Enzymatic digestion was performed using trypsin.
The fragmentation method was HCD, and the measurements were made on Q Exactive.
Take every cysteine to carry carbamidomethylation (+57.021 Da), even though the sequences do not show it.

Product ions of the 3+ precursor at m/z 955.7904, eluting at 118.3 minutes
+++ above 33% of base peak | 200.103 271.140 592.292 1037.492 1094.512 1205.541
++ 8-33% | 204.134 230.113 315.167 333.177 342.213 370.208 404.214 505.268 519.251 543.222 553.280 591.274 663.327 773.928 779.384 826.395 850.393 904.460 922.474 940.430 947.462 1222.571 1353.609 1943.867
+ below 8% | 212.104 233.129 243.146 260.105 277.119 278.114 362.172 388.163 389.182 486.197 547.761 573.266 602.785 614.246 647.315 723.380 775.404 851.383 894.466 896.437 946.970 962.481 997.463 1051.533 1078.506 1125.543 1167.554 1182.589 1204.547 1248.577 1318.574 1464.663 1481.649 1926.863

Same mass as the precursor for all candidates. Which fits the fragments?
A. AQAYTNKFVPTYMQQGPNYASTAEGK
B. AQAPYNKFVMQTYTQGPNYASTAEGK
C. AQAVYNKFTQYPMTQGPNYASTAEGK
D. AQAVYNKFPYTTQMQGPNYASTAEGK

AQAVYNKFPYTTQMQGPNYASTAEGK, option D. b and y ion matches: 16 for A, 15 for B, 21 for C and 24 for D.

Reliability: 99%
Explained peaks:
b2 200.103
y2 204.134
PN internal 212.104
TQ internal 230.113
a3 243.146
QM internal 260.105
b3 271.140
YN internal 278.114
y3-H2O 315.167
y3 333.177
a4 342.213
PYT internal 362.172
b4 370.208
QMQ internal 388.163
y4 404.214
y5 505.268
y10++ 519.251
y11++ 547.761
YNKF internal 553.280
PYTTQ internal 591.274
y6 592.292
y12-H2O++ 602.785
b6 647.315
y7 663.327
b7 775.404
y8 826.395
b8-H2O 904.460
b8 922.474
y9 940.430
y10 1037.492
y11 1094.512
b10 1182.589
y12-H2O 1204.547
y12-NH3 1205.541
y12 1222.571
y22++ 1248.577
y13 1353.609
y14-NH3 1464.663
y14 1481.649
y18-NH3 1926.863
y18 1943.867